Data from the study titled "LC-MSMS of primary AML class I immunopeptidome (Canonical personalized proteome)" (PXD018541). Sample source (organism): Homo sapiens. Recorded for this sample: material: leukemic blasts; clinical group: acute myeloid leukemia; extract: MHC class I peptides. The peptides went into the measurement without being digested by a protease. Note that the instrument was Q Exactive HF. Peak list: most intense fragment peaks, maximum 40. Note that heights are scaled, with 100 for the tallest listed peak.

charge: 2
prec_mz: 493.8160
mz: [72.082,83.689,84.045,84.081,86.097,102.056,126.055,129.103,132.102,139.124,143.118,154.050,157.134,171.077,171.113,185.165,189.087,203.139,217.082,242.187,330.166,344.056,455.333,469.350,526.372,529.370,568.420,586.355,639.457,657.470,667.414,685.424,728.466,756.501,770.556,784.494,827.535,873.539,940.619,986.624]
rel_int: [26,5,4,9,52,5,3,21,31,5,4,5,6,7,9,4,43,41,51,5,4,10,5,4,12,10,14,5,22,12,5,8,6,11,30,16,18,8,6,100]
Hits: {"SELKKVVAL": "confident"}
Mods: none; Cleavages seen: 7 of 8; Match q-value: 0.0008; Protein's organism: Homo sapiens; Residues the ladder does not order: S1-E2
Explained peaks: 72.08 (Imm-V), 84.05 (Imm-E-18), 84.08 (Imm-K-17), 86.10 (Imm-L/I), 102.06 (Imm-E), 132.10 (y1), 143.12 (VA-28 internal), 171.11 (VA internal), 189.09 (a2), 203.14 (y2), 217.08 (b2), 242.19 (LK internal), 330.17 (b3), 455.33 (KKVV internal), 469.35 (LKKV internal), 529.37 (y5), 586.36 (b5), 657.47 (y6), 667.41 (b6-18), 685.42 (b6), 756.50 (a7), 770.56 (y7), 784.49 (b7), 986.62 (precursor)